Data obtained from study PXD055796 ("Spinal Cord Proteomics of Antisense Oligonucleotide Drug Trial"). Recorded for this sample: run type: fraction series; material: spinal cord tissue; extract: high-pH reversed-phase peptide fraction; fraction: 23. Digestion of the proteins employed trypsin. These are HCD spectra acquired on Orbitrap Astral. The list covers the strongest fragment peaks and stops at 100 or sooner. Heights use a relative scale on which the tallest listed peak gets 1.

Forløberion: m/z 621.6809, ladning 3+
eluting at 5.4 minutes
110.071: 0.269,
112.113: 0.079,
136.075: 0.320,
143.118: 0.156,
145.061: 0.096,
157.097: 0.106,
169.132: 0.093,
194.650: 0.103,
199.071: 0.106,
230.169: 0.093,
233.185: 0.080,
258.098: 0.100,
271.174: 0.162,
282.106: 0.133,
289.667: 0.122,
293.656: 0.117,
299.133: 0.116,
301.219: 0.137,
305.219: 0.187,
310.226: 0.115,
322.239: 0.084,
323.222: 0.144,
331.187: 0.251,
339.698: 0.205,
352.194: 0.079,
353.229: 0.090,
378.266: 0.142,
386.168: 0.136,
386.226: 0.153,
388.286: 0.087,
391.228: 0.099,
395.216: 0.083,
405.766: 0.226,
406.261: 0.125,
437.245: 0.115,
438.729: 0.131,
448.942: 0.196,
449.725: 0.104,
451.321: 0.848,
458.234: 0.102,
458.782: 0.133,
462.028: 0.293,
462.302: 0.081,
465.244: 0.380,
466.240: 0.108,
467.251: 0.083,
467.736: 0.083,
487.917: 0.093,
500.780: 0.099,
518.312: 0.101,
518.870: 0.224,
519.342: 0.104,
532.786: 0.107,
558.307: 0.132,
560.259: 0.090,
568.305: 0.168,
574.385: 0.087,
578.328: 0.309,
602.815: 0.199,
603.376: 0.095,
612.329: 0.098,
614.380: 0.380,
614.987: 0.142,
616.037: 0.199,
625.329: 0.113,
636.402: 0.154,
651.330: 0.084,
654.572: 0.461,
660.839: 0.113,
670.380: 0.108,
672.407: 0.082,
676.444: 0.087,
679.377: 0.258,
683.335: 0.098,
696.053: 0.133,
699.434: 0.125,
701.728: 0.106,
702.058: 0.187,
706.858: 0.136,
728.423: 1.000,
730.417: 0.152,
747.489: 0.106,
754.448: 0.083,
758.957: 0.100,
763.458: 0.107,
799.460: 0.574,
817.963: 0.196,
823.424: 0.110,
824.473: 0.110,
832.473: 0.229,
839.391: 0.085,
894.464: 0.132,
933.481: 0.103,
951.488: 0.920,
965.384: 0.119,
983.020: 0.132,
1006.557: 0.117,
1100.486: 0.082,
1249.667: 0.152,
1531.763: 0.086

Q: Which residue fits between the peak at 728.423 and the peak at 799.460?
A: They sit 71.037 apart, and that matches alanine (A) (residue mass 71.037).

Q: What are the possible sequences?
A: (+304.21)-C(+57.02)LTQSGIAGGYK(+304.21)
Confidence in the match: very strong, 99%

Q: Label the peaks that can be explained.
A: y1 = 451.32 | y2 = 614.38 | y4 = 728.42 | y5 = 799.46 | b1 = 465.24 | b2 = 578.33 | b3 = 679.38 | b5 = 894.46 | b6 = 951.49 | b6-H2O = 933.48 | a1 = 437.25 | imm Y = 136.08

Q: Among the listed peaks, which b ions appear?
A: b1, b2, b3, b5 and b6.

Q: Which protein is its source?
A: Sorcin (SRI, P30626), residues 57 to 68.